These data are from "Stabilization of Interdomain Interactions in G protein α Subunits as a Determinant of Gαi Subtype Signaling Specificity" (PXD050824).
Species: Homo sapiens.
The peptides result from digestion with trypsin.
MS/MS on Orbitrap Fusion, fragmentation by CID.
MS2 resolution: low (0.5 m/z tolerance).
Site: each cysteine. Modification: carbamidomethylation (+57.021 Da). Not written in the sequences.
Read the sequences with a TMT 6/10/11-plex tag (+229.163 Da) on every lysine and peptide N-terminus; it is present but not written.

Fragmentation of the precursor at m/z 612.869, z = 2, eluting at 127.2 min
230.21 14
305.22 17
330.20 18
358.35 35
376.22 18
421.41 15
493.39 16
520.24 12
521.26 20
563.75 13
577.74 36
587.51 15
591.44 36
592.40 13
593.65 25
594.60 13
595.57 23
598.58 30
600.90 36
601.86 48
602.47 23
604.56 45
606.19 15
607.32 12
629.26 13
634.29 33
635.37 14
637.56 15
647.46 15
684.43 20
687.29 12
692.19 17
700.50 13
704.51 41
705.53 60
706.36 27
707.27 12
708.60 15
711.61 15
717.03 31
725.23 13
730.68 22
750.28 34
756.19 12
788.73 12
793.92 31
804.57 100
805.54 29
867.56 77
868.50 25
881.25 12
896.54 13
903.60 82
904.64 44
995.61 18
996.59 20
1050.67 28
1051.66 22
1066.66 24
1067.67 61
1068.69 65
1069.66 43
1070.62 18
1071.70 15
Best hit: QYLAVVFR
ID confidence: 0.99
Bonds covered: 7 of 7
Protein match: WD repeat-containing protein 11 (WDR11, Q9BZH6)
Position in protein: 581-588
Observed mass: 1223.723 Da
Labelled peaks:
  305.22 y2-NH3
  330.20 a1
  358.35 b1
  421.41 y3
  493.39 a2
  520.24 y4
  521.26 b2
  591.44 y5
  592.40 y5 13C
  634.29 b3
  635.37 b3 13C
  704.51 y6
  705.53 b4
  706.36 b4 13C
  804.57 b5
  805.54 b5 13C
  867.56 y7
  868.50 y7 13C
  903.60 b6
  904.64 b6 13C
  1050.67 b7
  1051.66 b7 13C